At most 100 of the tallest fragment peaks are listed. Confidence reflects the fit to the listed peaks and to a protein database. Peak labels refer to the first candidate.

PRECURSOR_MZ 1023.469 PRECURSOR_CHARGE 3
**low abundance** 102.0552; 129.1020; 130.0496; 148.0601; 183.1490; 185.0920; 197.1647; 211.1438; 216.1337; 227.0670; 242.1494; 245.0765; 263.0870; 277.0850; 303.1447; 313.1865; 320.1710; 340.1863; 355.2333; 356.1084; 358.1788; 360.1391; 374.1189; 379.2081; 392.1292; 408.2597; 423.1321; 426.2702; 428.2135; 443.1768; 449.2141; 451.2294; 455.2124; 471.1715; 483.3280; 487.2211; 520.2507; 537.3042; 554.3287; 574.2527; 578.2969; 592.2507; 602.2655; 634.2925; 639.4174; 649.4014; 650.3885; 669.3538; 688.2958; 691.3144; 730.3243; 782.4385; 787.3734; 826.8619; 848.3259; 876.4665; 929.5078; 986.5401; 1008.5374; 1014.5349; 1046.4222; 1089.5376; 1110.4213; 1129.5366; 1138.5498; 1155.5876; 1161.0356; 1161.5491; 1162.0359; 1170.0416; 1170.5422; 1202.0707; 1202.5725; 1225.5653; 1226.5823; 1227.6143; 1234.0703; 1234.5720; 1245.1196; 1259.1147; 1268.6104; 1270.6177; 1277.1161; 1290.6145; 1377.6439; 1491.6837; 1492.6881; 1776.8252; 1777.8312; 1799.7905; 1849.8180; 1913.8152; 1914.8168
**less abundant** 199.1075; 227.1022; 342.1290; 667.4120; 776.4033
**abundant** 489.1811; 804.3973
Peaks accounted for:
mz,ion
148.0601,y1 +E
263.0870,y2 +D
392.1292,y3 +E
489.1811,y4 +P
602.2655,y5 +L
730.3243,y6 +Q
1155.5876,y10
578.2969,y10^2
1270.6177,y11 +D
320.1710,b2 +YR
449.2141,b3 +E
520.2507,b4 +A
634.2925,b5 +N
691.3144,b6 +G
804.3973,b7 +L
451.2294,b8^2 +P
1014.5349,b9 +I
1290.6145,b11 +M[+15.9949]E
1377.6439,b12 +S
1491.6837,b13 +N
1913.8152,b16 +C[+57.0215]FD
1170.0416,b20^2
1234.0703,b21^2 +Q
130.0496,y1-H2O
245.0765,y2-H2O
374.1189,y3-H2O
471.1715,y4-H2O
303.1447,b2-NH3
787.3734,b7-NH3
1849.8180,b16-CH4SO
1161.0356,b20-H2O^2
1225.5653,b21-NH3^2
776.4033,a7
986.5401,a9
183.1490,internal-LP-CO
185.0920,internal-PS
199.1075,internal-PE-CO
211.1438,internal-LP
216.1337,internal-SK
227.1022,internal-PE
242.1494,internal-IQ
277.0850,internal-M[+15.9949]E
313.1865,internal-PSK
340.1863,internal-LPE
342.1290,internal-PED
355.2333,internal-IQL
358.1788,internal-PIM[+15.9949]
423.1321,internal-C[+57.0215]FD
426.2702,internal-PSKI
428.2135,internal-DPSK
455.2124,internal-LPED
483.3280,internal-KIQL
487.2211,internal-PIM[+15.9949]E
554.3287,internal-PSKIQ
574.2527,internal-PIM[+15.9949]ES
667.4120,internal-PSKIQL
688.2958,internal-PIM[+15.9949]ESN
102.0552,imm. E
1170.5422,b20^2 13C
1234.5720,b21^2 13C
1492.6881,b13 13C
1914.8168,b16 13C
Candidates, best first:
1. YREANGLPIM[+15.9949]ESNC[+57.0215]FDPSKIQLPEDE | confident
Chemical formula: C131H202N34O47S2 | Matched intensity: 85% | Bonds covered: 19 of 25 | Taxon: Homo sapiens | Precursor neutral mass: 3067.385 Da

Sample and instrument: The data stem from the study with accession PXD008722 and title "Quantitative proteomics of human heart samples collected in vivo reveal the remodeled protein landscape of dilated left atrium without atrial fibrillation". Sample from Homo sapiens. Conditions of this sample: material: right atrium biopsy; clinical group: mitral valve regurgitation; fraction: 3. Digest: trypsin. For these measurements the instrument was Q Exactive and fragmentation was done by HCD.